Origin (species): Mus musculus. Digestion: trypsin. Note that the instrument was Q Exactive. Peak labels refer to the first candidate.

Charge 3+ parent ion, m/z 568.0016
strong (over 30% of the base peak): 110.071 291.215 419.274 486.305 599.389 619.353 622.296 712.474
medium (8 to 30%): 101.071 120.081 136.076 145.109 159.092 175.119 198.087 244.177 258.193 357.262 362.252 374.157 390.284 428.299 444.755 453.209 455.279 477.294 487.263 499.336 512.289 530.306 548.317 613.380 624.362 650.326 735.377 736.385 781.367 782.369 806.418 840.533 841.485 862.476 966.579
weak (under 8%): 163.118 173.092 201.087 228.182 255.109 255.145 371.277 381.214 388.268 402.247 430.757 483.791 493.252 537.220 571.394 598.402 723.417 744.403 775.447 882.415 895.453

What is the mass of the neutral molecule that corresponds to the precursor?
1700.983 Da = 3 × (m/z − 1.00728).

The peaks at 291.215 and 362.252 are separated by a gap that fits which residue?
A gap of 71.037 fits alanine (A), residue mass 71.037.

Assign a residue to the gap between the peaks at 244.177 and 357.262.
The interval measures 113.085 and matches leucine or isoleucine (L/I), residue mass 113.084.

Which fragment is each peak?
101.071  immonium Q
145.109  tag ion
173.092  int AE-CO
201.087  int AE
244.177  b1
291.215  y1
357.262  b2
362.252  y2
402.247  y3-NH3
419.274  y3
486.305  b3
487.263  y9-NH3(2+)
530.306  y4-H2O
548.317  y4
571.394  a4
599.389  b4
619.353  y5
712.474  b5
775.447  y7
840.533  b6
862.476  y8
966.579  b8-H2O

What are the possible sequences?
[+144.1021]-VLELIQSGVAEGAK[+144.1021]
Assignment confidence: 99%

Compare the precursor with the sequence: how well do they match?
The calculated m/z comes out at 568.0045, for an error of -5.1 ppm.

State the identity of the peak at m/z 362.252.
The m/z 362.252 peak is y2, meaning the last 2 residues (AK), charge 1+.

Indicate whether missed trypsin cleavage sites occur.
It has none.